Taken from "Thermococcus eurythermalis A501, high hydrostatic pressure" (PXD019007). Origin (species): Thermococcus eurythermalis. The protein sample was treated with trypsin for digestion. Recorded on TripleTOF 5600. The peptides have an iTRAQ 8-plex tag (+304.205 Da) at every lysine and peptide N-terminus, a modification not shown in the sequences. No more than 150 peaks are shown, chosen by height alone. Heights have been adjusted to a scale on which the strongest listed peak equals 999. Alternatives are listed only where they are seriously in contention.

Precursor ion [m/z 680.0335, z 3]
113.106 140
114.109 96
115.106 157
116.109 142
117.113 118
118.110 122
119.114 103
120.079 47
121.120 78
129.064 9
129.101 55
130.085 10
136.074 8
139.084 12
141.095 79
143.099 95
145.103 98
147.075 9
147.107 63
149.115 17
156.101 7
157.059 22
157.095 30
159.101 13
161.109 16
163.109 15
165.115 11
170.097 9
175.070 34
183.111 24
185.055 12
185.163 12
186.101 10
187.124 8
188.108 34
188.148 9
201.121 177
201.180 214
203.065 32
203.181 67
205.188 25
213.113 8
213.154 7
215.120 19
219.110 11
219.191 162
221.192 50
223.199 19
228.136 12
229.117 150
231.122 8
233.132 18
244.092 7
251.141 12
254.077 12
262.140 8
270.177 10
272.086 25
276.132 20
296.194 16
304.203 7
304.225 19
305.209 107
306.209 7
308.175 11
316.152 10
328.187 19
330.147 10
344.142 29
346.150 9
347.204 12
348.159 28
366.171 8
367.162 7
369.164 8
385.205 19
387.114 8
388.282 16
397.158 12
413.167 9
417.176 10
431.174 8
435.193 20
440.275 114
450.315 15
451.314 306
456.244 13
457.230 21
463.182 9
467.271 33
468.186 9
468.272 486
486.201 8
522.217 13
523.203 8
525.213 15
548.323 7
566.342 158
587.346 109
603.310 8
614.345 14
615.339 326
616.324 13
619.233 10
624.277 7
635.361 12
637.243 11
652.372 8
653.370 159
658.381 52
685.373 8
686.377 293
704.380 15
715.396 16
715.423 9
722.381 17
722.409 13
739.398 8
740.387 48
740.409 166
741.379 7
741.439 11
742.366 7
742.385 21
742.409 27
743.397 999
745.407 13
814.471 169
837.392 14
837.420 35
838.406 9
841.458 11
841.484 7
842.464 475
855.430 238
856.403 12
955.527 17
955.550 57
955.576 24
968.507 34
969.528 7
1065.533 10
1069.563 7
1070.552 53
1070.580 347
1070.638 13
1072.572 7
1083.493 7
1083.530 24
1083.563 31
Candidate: YFAGVLDIDSSDK 99%
Mods: only the fixed ones
Calculated mass: 2037.0880 Da
Mass error: -4.6 ppm
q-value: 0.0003
Measured neutral mass: 2037.079 Da
Annotation: 113.106 [reporter ion]; 114.109 [reporter ion]; 115.106 [reporter ion]; 116.109 [reporter ion]; 117.113 [reporter ion]; 118.110 [reporter ion]; 119.114 [reporter ion]; 121.120 [reporter ion]; 129.064 [int(AG)]; 129.101 [int(GV-CO)]; 136.074 [Imm-Y]; 147.075 [int(SS-CO)]; 157.059 [int(SS-H2O)]; 157.095 [int(GV)]; 175.070 [int(SS)]; 185.055 [int(DS-H2O)]; 201.121 [int(LD-CO)]; 203.065 [int(DS)]; 219.110 [int(FA)]; 229.117 [int(LD)]; 270.177 [int(GVL)]; 276.132 [int(FAG)]; 305.209 [tag ion]; 328.187 [int(VLD)]; 344.142 [int(DID)]; 385.205 [int(GVLD)]; 431.174 [int(DIDS)]; 440.275 [a1+]; 451.314 [y1+]; 468.272 [b1+]; 548.323 [y2-H2O+]; 566.342 [y2+]; 587.346 [a2+]; 615.339 [b2+]; 635.361 [y3-H2O+]; 653.370 [y3+]; 658.381 [a3+]; 686.377 [b3+]; 740.409 [y4+]; 743.397 [b4+]; 814.471 [a5+]; 837.420 [y5-H2O+]; 838.406 [y5-NH3+]; 842.464 [b5+]; 855.430 [y5+]; 955.550 [b6+]; 968.507 [y6+]; 1065.533 [y7-H2O+]; 1070.580 [b7+]; 1083.530 [y7+]